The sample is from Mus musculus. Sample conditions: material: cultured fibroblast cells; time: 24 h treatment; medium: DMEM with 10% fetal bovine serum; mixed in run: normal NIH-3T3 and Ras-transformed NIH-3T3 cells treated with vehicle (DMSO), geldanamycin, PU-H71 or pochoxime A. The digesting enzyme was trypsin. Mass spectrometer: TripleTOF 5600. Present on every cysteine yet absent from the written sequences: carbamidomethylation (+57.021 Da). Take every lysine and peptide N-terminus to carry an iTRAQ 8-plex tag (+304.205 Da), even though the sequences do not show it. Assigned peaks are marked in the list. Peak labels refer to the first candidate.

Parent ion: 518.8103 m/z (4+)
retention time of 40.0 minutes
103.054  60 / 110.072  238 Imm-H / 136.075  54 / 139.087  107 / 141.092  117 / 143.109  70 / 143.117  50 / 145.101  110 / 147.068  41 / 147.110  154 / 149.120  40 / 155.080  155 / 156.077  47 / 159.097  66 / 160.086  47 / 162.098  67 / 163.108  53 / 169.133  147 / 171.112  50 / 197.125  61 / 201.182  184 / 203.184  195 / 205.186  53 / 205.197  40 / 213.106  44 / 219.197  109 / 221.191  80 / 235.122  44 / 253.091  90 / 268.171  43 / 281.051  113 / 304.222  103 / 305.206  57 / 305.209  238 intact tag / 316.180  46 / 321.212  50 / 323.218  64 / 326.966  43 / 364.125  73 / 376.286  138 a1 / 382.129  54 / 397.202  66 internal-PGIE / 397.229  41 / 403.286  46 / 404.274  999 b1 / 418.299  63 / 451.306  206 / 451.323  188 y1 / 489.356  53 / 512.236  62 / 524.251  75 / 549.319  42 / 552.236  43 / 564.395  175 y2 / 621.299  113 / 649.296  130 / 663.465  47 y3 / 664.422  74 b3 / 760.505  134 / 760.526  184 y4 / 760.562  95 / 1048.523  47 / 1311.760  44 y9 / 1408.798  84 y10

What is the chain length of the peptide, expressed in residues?
13 amino acid residues.

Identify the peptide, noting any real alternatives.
{"VLFPGIEDHPVLK": "99%"}

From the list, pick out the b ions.
b1 and b3.

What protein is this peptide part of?
Plexin-A1 (Plxna1, P70206), residues 1329 to 1341.